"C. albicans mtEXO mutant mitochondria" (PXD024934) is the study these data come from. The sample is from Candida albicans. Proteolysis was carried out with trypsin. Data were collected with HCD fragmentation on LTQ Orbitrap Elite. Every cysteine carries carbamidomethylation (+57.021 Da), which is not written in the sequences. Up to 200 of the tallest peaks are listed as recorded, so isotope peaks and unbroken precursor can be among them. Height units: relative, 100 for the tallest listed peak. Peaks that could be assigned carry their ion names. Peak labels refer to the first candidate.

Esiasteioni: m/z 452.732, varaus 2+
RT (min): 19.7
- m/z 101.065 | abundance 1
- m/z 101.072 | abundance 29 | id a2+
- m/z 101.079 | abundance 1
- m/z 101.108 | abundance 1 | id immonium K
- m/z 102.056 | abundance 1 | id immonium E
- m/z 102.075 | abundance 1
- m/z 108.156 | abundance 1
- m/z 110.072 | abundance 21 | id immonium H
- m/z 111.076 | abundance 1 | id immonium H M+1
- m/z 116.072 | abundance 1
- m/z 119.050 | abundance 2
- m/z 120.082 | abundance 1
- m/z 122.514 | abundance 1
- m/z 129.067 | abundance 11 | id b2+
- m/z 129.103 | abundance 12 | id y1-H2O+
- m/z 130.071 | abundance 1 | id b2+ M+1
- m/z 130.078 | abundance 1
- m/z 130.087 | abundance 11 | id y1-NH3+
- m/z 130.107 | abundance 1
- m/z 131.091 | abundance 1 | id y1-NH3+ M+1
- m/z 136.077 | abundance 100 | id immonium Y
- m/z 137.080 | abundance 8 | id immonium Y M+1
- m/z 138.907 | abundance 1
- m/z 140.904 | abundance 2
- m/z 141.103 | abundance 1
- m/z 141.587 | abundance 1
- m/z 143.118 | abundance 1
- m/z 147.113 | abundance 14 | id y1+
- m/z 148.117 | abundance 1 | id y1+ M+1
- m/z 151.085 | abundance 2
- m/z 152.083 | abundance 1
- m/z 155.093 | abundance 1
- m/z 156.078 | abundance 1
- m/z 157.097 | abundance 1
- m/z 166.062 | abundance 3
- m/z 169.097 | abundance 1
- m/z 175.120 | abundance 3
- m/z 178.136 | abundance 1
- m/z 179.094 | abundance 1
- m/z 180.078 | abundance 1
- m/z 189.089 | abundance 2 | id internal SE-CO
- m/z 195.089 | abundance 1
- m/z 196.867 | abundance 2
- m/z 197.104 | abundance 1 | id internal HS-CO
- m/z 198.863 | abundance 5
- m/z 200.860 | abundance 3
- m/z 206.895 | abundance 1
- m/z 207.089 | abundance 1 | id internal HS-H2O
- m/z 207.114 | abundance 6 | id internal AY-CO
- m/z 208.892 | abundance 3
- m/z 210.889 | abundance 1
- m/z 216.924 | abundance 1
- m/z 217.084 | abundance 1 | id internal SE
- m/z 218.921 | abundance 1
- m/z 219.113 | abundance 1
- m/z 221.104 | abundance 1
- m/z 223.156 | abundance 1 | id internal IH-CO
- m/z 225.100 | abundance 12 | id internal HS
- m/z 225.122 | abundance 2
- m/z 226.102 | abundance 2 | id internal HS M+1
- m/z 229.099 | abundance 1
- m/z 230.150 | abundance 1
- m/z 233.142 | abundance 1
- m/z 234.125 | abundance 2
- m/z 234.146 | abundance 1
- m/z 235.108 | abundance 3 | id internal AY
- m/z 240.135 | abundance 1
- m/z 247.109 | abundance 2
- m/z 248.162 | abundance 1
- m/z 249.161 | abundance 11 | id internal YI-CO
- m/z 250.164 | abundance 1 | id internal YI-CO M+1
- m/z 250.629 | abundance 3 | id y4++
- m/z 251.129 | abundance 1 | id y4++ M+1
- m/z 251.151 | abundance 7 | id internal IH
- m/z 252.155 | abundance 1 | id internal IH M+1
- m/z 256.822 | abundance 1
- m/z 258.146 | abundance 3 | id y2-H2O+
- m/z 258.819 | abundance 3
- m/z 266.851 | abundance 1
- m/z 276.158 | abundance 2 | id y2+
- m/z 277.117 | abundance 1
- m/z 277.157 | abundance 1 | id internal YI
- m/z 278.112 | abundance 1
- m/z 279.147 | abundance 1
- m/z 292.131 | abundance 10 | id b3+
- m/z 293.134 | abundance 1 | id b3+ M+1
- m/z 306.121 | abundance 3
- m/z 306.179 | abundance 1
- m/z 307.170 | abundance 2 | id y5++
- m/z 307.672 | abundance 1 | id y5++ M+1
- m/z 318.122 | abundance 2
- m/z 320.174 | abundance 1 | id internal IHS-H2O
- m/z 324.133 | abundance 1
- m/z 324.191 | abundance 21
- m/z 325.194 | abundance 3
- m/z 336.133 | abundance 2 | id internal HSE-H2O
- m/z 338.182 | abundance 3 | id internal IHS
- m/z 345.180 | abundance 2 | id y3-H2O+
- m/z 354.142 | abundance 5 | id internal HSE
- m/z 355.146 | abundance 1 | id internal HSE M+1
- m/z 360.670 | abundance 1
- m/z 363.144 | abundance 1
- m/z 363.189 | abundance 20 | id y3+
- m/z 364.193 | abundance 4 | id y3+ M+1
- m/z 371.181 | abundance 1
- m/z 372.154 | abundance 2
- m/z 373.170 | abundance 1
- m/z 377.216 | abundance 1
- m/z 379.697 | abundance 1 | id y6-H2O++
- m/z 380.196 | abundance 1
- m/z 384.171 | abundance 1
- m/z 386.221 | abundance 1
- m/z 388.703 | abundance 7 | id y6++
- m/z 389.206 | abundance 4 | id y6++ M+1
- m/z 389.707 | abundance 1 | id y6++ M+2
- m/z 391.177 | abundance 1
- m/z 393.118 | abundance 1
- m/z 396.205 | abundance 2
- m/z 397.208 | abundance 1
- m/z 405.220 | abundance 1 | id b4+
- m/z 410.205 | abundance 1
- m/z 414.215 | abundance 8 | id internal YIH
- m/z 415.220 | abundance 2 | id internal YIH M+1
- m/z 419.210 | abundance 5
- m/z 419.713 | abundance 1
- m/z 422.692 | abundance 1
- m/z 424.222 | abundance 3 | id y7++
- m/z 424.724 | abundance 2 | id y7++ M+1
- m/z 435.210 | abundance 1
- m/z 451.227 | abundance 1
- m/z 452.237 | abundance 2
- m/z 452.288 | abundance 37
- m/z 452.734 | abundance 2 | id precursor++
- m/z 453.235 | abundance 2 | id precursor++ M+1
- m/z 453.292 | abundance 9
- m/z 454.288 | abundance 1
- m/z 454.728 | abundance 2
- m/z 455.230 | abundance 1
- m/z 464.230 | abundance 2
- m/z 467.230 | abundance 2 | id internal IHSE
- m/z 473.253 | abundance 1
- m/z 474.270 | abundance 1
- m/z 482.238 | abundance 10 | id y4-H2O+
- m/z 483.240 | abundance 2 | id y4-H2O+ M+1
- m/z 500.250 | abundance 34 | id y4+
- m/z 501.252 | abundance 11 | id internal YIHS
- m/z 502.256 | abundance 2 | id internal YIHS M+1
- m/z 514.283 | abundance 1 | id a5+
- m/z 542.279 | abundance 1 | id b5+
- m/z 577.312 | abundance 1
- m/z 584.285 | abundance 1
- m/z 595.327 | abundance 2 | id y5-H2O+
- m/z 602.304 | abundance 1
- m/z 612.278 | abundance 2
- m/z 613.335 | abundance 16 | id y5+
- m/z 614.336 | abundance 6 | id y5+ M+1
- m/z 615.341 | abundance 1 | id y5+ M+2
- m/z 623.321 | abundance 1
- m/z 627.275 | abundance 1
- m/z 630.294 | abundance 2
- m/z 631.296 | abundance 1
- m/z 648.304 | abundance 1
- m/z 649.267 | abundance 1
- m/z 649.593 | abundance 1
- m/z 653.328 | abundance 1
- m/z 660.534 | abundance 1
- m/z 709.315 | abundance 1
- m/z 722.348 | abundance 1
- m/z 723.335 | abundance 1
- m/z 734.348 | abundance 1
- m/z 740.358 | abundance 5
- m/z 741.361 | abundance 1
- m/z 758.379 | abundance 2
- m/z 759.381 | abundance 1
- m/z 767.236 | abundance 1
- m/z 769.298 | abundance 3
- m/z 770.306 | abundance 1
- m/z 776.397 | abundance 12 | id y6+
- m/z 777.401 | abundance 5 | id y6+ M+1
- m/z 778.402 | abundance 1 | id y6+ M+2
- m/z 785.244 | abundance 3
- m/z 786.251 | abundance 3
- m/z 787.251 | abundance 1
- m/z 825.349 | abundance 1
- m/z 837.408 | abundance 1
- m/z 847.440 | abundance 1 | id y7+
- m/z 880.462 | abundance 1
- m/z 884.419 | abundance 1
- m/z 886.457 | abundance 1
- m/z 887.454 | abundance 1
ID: GAYIHSEK, 99%
Modified residues: none | Formula: C40H61N11O13 | Theoretical neutral mass: 903.4450 Da | Share of listed intensity explained: 68% | Cleavages seen: 7 of 7 | Protein match: Proline dehydrogenase (PUT1, A0A1D8PNH4) | Protein positions: 332-339 | Protein's organism: Candida albicans | Precursor neutral mass: 903.449 Da